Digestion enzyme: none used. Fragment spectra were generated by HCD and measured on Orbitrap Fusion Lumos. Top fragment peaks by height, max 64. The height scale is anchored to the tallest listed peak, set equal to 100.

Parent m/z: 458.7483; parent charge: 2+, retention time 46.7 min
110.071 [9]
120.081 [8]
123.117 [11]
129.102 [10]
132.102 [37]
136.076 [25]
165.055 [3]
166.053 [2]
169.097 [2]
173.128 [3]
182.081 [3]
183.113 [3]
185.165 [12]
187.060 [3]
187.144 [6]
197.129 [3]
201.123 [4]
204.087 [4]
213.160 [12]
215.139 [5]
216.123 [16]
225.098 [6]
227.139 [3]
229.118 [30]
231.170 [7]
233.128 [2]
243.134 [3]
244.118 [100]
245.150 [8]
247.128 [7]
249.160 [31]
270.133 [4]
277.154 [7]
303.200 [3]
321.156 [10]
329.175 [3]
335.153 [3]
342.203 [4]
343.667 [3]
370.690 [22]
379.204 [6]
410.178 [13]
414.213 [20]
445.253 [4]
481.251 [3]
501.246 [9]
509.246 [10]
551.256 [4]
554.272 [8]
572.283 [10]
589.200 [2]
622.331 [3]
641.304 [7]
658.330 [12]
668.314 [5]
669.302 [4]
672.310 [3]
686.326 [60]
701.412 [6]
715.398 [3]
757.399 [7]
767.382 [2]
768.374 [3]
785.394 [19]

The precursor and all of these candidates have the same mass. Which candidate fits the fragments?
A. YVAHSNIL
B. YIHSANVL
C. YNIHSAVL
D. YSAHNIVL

Answer: B
Compare the matched b and y ions: 3 for A, 9 for B, 5 for C and 5 for D.

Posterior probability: 0.99
Identified fragments:
immonium H: 110.071
y1: 132.102
immonium Y: 136.076
y2-18: 213.160
internal-HS: 225.098
y2: 231.170
a2: 249.160
b2: 277.154
b6-17(2+): 335.153
b6(2+): 343.667
internal-HSAN: 410.178
b3: 414.213
b4: 501.246
b5-18: 554.272
b5: 572.283
y6-18: 622.331
a6: 658.330
b6-18: 668.314
b6-17: 669.302
b6: 686.326
a7: 757.399
b7-18: 767.382
b7-17: 768.374
b7: 785.394